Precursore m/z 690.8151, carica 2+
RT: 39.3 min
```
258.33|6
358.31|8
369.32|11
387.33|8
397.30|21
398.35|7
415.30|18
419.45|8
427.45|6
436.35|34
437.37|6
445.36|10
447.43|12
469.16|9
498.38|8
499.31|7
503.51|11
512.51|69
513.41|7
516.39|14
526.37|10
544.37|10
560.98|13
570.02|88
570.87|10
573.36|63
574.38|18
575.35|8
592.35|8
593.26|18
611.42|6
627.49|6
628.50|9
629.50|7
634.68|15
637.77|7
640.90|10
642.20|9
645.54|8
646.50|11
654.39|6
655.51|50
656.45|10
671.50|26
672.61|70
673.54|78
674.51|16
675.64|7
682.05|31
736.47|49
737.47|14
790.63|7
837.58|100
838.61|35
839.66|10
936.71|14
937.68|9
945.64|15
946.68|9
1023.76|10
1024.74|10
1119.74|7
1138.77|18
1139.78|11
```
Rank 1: LEDSVTYHC[+71.0371]SR
ID confidence: fairly confident, 90%
Mods: propionamide on C9
Chemical formula: C57H89N17O21S
Monoisotopic mass: 1379.6140 Da
Error: +1.2 ppm
Matched intensity: 56%
Taxon: Homo sapiens
Residues the ladder does not order: S10-R11
Peaks accounted for:
358.31	b3
427.45	b4-H2O
436.35	y3
437.37	y3 M+1
445.36	b4
469.16	y7++
512.51	y8++
526.37	b5-H2O
544.37	b5
570.02	y9++
573.36	y4
574.38	y4 M+1
627.49	b6-H2O
634.68	y10++
645.54	b6
682.05	p-H2O++
736.47	y5
737.47	y5 M+1
790.63	b7-H2O
837.58	y6
838.61	y6 M+1
936.71	y7
937.68	y7 M+1
945.64	b8
946.68	b8 M+1
1023.76	y8
1119.74	b9
1138.77	y9
1139.78	y9 M+1

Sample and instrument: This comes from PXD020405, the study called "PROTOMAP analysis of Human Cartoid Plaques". Sample source (organism): Homo sapiens. The sample: material: carotid atherosclerotic plaque tissue; clinical group: carotid atherosclerosis; method: SDS-PAGE in-gel tryptic digest, label-free LC-MS/MS; fraction: gel band 5. Enzymatic digestion was performed using trypsin. Fragmentation by CID. The fragment scans are low resolution (about ±0.5 m/z).